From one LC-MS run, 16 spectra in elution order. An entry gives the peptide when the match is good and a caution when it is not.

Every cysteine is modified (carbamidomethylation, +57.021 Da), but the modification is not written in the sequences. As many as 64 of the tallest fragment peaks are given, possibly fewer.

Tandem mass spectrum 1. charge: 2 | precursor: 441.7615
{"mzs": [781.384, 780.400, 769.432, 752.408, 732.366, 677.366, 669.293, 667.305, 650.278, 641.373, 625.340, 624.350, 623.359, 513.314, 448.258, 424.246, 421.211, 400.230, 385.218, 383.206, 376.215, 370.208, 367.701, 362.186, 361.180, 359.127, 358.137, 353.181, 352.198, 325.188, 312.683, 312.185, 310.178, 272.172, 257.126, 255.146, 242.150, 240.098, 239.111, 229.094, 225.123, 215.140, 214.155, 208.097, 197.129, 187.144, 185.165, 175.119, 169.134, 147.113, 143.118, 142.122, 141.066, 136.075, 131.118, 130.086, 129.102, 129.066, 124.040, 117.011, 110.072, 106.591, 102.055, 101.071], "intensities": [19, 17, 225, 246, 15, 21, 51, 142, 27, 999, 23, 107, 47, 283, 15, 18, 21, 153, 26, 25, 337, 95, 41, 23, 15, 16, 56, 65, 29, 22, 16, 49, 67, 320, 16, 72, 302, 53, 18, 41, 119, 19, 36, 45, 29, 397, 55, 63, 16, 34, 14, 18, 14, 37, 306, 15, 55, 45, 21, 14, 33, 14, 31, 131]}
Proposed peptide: IQQIQPR - 99%
Ions assigned:
- imm Q, 101.071
- y1, 175.119
- a2, 214.155
- b2-NH3, 225.123
- b2, 242.150
- y2-NH3, 255.146
- int QQ, 257.126
- y2, 272.172
- b3-H2O, 352.198
- b3-NH3, 353.181
- b3, 370.208
- y3-NH3, 383.206
- y6++, 385.218
- y3, 400.230
- y4, 513.314
- y5-NH3, 624.350
- y5, 641.373
- y6-NH3, 752.408
- y6, 769.432

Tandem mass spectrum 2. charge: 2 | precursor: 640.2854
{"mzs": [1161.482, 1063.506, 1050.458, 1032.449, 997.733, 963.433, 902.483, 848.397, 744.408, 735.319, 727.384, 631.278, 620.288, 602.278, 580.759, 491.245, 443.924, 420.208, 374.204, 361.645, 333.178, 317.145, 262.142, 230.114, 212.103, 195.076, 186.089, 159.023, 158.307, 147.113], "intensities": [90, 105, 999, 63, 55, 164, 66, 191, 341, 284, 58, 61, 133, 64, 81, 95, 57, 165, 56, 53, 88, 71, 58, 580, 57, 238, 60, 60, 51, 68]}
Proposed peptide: TQSDLDEASADK - 99%
Ions assigned:
- y1, 147.113
- b2-H2O, 212.103
- b2, 230.114
- y2, 262.142
- b3, 317.145
- y3, 333.178
- y4, 420.208
- y5, 491.245
- y11-H2O++, 580.759
- y6-H2O, 602.278
- y6, 620.288
- precursor-H2O++, 631.278
- y7, 735.319
- y8, 848.397
- y9, 963.433
- y10-H2O, 1032.449
- y10, 1050.458
- y11-NH3, 1161.482

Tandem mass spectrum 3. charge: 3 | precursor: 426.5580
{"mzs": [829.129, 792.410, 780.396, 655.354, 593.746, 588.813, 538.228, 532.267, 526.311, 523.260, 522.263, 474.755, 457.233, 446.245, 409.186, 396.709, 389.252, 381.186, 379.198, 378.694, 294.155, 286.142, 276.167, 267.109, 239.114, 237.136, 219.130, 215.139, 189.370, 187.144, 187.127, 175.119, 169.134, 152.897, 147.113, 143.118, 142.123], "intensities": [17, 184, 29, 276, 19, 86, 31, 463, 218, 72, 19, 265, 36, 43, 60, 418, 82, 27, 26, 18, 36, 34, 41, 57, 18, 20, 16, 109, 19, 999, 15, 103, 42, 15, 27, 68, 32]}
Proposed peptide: TLDGVHEHLTR - 99%
Ions assigned:
- y1, 175.119
- a2, 187.144
- b2, 215.139
- int VH, 237.136
- int HE-CO, 239.114
- int HE, 267.109
- y2, 276.167
- int LDG, 286.142
- int GVH, 294.155
- y3, 389.252
- y6++, 396.709
- int DGVH, 409.186
- y7++, 446.245
- y8++, 474.755
- y9-H2O++, 523.260
- y4, 526.311
- y9++, 532.267
- y10++, 588.813
- y5, 655.354
- y6, 792.410

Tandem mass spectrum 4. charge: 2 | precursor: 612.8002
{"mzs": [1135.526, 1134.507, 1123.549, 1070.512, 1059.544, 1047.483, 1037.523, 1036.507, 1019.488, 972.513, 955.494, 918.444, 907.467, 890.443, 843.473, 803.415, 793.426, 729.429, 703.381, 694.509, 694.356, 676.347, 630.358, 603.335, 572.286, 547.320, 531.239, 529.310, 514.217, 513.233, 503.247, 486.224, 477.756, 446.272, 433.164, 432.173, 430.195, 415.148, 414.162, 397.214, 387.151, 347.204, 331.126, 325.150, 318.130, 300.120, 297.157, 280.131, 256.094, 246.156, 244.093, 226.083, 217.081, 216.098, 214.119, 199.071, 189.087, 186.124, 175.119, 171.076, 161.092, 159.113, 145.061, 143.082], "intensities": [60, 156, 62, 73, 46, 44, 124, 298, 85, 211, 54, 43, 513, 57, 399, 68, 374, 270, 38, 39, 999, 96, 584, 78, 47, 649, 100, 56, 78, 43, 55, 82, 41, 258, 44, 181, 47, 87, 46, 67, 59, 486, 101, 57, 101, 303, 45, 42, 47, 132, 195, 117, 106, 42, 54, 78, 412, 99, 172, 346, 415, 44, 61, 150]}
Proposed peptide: TSENVM[+15.9949]TVTAR - 99%
Ions assigned:
- a2, 161.092
- b2-H2O, 171.076
- y1, 175.119
- int NV-CO, 186.124
- b2, 189.087
- int SE-H2O, 199.071
- int NV, 214.119
- int EN-CO, 216.098
- int SE, 217.081
- int EN-H2O, 226.083
- int EN, 244.093
- y2, 246.156
- b3-H2O, 300.120
- b3, 318.130
- int SEN, 331.126
- y3, 347.204
- y7++, 397.214
- b4-H2O, 414.162
- b4-NH3, 415.148
- int SENV, 430.195
- b4, 432.173
- y4, 446.272
- a5, 503.247
- b5-H2O, 513.233
- b5-NH3, 514.217
- y5-H2O, 529.310
- b5, 531.239
- y5, 547.320
- y6-CH4SO, 630.358
- y6-H2O, 676.347
- y6, 694.356
- y7-CH4SO, 729.429
- y7, 793.426
- y8-CH4SO, 843.473
- y8-NH3, 890.443
- y8, 907.467
- y9-CH4SO, 972.513
- y9-NH3, 1019.488
- y9, 1036.507
- y10-CH4SO, 1059.544
- y10, 1123.549

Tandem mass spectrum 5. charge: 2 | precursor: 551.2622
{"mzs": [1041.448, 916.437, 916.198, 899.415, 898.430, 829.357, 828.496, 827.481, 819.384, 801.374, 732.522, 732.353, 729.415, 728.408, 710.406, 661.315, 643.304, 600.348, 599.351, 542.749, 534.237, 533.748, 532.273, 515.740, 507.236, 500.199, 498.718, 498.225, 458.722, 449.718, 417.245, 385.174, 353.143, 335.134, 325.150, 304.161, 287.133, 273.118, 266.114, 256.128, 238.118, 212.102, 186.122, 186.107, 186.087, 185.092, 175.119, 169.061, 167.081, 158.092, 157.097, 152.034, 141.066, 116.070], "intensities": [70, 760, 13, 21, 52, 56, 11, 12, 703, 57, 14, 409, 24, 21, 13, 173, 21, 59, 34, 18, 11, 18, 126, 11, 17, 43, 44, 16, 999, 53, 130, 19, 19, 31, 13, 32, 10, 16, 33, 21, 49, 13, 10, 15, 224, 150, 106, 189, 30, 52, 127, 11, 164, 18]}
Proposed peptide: ANPSAEDIER - 99%
Ions assigned:
- int PS-CO, 157.097
- a2, 158.092
- int PS-H2O, 167.081
- b2-NH3, 169.061
- y1, 175.119
- int PS, 185.092
- b2, 186.087
- int NP, 212.102
- int PSA-H2O, 238.118
- int PSA, 256.128
- b3-NH3, 266.114
- y2-NH3, 287.133
- y2, 304.161
- b4-NH3, 353.143
- int PSAE, 385.174
- y3, 417.245
- y8-H2O++, 449.718
- y8++, 458.722
- int PSAED, 500.199
- y9++, 515.740
- y4, 532.273
- precursor-NH3++, 542.749
- y5-H2O, 643.304
- y5, 661.315
- y6, 732.353
- y7-H2O, 801.374
- y7, 819.384
- y8-H2O, 898.430
- y8-NH3, 899.415
- y8, 916.437

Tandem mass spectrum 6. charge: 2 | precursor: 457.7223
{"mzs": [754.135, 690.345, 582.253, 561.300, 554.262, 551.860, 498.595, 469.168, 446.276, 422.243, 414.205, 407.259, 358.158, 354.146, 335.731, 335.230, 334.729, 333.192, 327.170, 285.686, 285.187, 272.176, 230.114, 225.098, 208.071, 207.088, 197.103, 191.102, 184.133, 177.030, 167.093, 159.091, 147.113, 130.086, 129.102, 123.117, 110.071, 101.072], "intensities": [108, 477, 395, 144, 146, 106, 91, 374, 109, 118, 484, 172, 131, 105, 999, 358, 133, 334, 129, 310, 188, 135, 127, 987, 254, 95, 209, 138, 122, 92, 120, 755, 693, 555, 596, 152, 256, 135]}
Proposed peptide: SHEDLWK - 99%
Ions assigned:
- imm H, 110.071
- y1-H2O, 129.102
- y1-NH3, 130.086
- y1, 147.113
- imm W, 159.091
- a2, 197.103
- b2-H2O, 207.088
- b2, 225.098
- y2, 333.192
- int EDL, 358.158
- y6++, 414.205
- y3, 446.276
- b4, 469.168
- y4, 561.300
- b5, 582.253
- y5, 690.345

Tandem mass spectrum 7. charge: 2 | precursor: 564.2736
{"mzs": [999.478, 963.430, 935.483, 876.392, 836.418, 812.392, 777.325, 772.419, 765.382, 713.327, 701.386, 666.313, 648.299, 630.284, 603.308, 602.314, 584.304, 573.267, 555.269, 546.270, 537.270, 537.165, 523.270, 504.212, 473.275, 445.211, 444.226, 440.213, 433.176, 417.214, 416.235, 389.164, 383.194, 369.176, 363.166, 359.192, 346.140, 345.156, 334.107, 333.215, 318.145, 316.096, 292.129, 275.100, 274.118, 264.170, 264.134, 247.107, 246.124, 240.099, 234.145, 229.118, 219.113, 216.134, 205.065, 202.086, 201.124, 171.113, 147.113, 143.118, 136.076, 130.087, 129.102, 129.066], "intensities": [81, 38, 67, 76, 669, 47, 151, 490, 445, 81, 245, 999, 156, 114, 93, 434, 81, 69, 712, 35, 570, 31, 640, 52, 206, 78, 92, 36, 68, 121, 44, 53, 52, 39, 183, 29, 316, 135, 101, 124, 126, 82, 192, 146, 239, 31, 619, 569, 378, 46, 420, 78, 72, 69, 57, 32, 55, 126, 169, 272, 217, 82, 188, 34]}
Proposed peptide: QYAVEGM[+15.9949]VSK - 99%
Ions assigned:
- y1-H2O, 129.102
- y1-NH3, 130.087
- imm Y, 136.076
- int AV-CO, 143.118
- y1, 147.113
- int AV, 171.113
- int VE-CO, 201.124
- int GM[+15.9949], 205.065
- y2-H2O, 216.134
- int VE, 229.118
- y2, 234.145
- a2, 264.134
- b2-H2O, 274.118
- b2-NH3, 275.100
- b2, 292.129
- int EGM[+15.9949]-H2O, 316.096
- y3, 333.215
- int EGM[+15.9949], 334.107
- b3-H2O, 345.156
- b3-NH3, 346.140
- b3, 363.166
- y7++, 383.194
- int VEGM[+15.9949], 433.176
- b4-H2O, 444.226
- b4-NH3, 445.211
- y5-CH4SO, 473.275
- y5, 537.270
- precursor-H2O++, 555.269
- b5-H2O, 573.267
- y6-CH4SO, 602.314
- b6-H2O, 630.284
- b6, 648.299
- y6, 666.313
- y7-CH4SO, 701.386
- y7, 765.382
- y8-CH4SO, 772.419
- b7-H2O, 777.325
- y8, 836.418
- b8-H2O, 876.392
- y9-CH4SO, 935.483
- b9-H2O, 963.430
- y9, 999.478

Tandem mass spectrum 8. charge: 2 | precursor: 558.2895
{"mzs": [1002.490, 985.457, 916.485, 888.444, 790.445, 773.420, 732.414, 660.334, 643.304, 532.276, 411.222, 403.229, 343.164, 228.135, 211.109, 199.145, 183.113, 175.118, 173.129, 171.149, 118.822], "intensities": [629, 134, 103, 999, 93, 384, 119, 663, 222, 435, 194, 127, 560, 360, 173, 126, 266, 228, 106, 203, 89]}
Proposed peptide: LNDLQEVER - 99%
Ions assigned:
- y1, 175.118
- b2-NH3, 211.109
- b2, 228.135
- b3, 343.164
- y3, 403.229
- y4, 532.276
- y5-NH3, 643.304
- y5, 660.334
- y6, 773.420
- y7, 888.444
- y8-NH3, 985.457
- y8, 1002.490

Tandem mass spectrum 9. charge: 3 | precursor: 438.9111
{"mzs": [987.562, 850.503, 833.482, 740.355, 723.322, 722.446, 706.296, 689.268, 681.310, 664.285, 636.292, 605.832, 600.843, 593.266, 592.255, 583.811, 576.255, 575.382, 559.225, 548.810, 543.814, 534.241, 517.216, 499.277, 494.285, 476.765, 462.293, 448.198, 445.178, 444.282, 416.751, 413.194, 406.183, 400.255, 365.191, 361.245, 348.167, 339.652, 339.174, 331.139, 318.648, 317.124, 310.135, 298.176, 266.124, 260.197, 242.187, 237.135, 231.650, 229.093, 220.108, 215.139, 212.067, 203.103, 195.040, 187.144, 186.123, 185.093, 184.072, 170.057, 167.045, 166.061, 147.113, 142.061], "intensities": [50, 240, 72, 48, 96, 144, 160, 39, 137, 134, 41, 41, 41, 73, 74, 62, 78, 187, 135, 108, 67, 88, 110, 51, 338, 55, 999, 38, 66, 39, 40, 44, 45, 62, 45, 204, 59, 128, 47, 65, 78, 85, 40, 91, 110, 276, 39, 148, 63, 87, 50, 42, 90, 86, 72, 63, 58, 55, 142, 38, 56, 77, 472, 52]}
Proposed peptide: NNVHQFITTIK - 99%
Ions assigned:
- y1, 147.113
- int TT-H2O, 185.093
- int IT-CO, 187.144
- int TT, 203.103
- b2-NH3, 212.067
- int IT, 215.139
- b2, 229.093
- y4++, 231.650
- int VH, 237.135
- y2-H2O, 242.187
- y2, 260.197
- int HQ, 266.124
- y3, 361.245
- int VHQ, 365.191
- int HQF, 413.194
- y7-H2O++, 416.751
- y4-H2O, 444.282
- b4-NH3, 448.198
- y4, 462.293
- y8++, 494.285
- y9++, 543.814
- y5, 575.382
- b5-NH3, 576.255
- y10++, 600.843
- y6, 722.446
- b6-NH3, 723.322
- b6, 740.355
- y7-NH3, 833.482
- y7, 850.503
- y8, 987.562

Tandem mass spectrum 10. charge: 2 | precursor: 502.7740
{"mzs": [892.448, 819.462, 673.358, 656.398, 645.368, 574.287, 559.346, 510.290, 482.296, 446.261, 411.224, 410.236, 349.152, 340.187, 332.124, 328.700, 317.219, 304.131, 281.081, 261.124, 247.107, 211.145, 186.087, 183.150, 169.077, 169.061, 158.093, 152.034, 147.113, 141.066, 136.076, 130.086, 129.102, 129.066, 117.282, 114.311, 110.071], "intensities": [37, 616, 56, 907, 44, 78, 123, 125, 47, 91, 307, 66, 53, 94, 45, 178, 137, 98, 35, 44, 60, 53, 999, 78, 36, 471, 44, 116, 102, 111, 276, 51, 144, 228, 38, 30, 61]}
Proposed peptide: GQYPLEAVK - 99%
Ions assigned:
- y1-H2O, 129.102
- y1-NH3, 130.086
- imm Y, 136.076
- y1, 147.113
- a2, 158.093
- b2-NH3, 169.061
- int PL-CO, 183.150
- b2, 186.087
- int PL, 211.145
- int YP, 261.124
- y3, 317.219
- y6++, 328.700
- b3-NH3, 332.124
- int PLE, 340.187
- b3, 349.152
- y7++, 410.236
- int PLEA, 411.224
- y4, 446.261
- int PLEAV, 510.290
- y5, 559.346
- y6, 656.398
- y7, 819.462

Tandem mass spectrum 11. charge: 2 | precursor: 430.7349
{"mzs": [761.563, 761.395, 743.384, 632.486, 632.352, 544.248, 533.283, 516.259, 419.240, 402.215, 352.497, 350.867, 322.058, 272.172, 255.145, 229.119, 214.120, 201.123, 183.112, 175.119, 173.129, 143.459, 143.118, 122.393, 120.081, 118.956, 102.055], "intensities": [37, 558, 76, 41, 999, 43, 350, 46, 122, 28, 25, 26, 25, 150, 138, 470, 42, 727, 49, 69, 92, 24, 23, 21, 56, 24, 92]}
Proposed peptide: VEVNFPR - 99%
Ions assigned:
- imm E, 102.055
- imm F, 120.081
- y1, 175.119
- a2, 201.123
- int VN, 214.120
- b2, 229.119
- y2-NH3, 255.145
- y2, 272.172
- y3-NH3, 402.215
- y3, 419.240
- y4-NH3, 516.259
- y4, 533.283
- y5, 632.352
- y6-H2O, 743.384
- y6, 761.395

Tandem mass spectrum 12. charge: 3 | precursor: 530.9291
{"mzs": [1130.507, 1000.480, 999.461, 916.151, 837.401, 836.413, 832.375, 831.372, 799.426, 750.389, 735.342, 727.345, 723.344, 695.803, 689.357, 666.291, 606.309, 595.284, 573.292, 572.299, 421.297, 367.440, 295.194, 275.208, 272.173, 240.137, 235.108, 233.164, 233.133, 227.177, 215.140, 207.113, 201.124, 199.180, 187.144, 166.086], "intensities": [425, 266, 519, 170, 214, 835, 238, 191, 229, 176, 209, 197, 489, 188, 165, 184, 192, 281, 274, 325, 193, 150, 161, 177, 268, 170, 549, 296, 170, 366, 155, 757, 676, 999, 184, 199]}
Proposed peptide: LLSFMYTESDEKK - 99%
Ions assigned:
- a2, 199.180
- b2, 227.177
- y2, 275.208
- y5, 606.309
- y6, 735.342
- y7, 836.413
- y8, 999.461
- y9, 1130.507

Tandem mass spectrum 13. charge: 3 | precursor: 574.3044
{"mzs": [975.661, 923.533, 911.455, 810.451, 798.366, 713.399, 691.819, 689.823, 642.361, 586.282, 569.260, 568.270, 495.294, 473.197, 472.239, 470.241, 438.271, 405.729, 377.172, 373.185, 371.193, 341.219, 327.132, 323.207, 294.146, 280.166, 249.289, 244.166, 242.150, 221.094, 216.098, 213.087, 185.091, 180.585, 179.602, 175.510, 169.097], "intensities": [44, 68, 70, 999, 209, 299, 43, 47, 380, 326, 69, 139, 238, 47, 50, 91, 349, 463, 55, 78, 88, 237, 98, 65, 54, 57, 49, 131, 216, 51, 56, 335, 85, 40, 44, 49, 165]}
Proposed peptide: LQETNPDLPAFGPPPK - 99%
Ions assigned:
- int PA, 169.097
- int PD-CO, 185.091
- int PD, 213.087
- int TN, 216.098
- b2, 242.150
- y2, 244.166
- y3-H2O, 323.207
- int NPD, 327.132
- y3, 341.219
- b3, 371.193
- int PAFG, 373.185
- y8++, 405.729
- y4, 438.271
- int PAFGP, 470.241
- b4, 472.239
- int QETN, 473.197
- y5, 495.294
- b5-H2O, 568.270
- b5-NH3, 569.260
- b5, 586.282
- y6, 642.361
- y7, 713.399
- b7, 798.366
- y8, 810.451
- b8, 911.455
- y9, 923.533

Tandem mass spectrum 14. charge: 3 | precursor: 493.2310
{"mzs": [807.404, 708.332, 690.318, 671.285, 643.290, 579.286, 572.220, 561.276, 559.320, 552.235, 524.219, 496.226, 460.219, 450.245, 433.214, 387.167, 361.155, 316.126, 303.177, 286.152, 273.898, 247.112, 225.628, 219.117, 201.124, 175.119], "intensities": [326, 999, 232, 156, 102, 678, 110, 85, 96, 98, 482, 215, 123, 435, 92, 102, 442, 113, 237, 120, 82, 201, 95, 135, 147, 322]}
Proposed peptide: M[+15.9949]VNYFVEEFQR - 99%
Ions assigned:
- y1, 175.119
- a2, 219.117
- y3++, 225.628
- b2, 247.112
- y2-NH3, 286.152
- y2, 303.177
- b3, 361.155
- y3-NH3, 433.214
- y3, 450.245
- b4-CH4SO, 460.219
- a4, 496.226
- b4, 524.219
- y4-H2O, 561.276
- y4, 579.286
- a5, 643.290
- b5, 671.285
- y5-H2O, 690.318
- y5, 708.332
- y6, 807.404

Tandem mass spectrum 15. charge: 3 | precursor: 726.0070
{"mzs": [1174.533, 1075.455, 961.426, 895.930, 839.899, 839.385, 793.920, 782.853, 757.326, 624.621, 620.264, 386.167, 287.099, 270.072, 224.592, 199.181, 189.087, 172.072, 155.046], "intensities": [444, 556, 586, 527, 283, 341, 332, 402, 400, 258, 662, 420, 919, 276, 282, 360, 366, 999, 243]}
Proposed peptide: NGDVLLNFEVNGFHSGGEDR - 99%
Ions assigned:
- b2-NH3, 155.046
- b2, 172.072
- b3-NH3, 270.072
- b3, 287.099
- b4, 386.167
- y6, 620.264
- y7, 757.326
- y15++, 839.385
- y16++, 895.930
- y10, 1075.455
- y11, 1174.533

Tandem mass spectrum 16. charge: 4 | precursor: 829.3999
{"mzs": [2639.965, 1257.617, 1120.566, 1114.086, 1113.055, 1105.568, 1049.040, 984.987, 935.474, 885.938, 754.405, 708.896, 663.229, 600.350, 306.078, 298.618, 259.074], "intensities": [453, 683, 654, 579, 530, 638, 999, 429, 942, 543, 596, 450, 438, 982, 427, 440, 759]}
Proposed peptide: EM[+15.9949]QEVETNLQEVVFDHLHASAYQGTPLGR - 60%
Ions assigned:
- b2-H2O, 259.074
- y6, 600.350
- y14++, 754.405
- y19++, 1049.040
- y20++, 1113.055
- y11, 1120.566
- y12, 1257.617

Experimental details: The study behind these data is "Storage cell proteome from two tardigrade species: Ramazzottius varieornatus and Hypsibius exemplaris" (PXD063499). Organisms in this study: Ramazzottius varieornatus and Hypsibius exemplaris. The sample: material: storage cells; treatment: starved 48 h. Peptides were produced with trypsin as the protease. Fragmentation was carried out by HCD, with Orbitrap Exploris 480 as the instrument.